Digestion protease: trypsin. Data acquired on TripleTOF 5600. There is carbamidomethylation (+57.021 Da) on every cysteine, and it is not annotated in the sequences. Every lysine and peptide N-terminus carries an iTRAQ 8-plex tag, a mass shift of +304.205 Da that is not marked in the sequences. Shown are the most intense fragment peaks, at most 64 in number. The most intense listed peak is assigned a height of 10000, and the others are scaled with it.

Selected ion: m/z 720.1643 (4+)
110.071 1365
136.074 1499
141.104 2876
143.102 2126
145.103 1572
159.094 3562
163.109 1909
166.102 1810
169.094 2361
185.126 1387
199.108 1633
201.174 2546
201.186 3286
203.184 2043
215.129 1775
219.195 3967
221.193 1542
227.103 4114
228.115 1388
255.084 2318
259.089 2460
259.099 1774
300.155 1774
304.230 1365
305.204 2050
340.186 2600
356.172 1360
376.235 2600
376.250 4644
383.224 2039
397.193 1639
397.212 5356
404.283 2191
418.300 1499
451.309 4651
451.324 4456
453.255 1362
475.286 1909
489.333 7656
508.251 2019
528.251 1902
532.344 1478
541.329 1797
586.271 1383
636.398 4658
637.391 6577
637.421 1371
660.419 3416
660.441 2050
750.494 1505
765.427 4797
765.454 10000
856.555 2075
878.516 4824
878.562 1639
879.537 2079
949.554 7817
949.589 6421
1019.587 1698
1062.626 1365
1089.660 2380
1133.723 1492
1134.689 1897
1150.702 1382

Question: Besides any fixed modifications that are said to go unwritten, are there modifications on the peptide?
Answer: No, none.

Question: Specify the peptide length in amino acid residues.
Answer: It has 20 residues.

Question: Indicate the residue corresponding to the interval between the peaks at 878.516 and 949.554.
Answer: A gap of 71.038 fits alanine (A), residue mass 71.037.

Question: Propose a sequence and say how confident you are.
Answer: AIFELAIAQPALDMPELLWK
ID confidence: 99%
Runners-up: none in contention

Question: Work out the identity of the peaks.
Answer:
451.32  y1
637.39  y2
750.49  y3
1089.66  y6
376.25  b1
489.33  b2
636.40  b3
765.45  b4
878.52  b5
949.55  b6
300.16  internal ALD
340.19  internal PEL
528.25  internal PALDM
159.09  imm. W

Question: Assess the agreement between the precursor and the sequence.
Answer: We calculate m/z 720.1657, so the error is -1.9 ppm.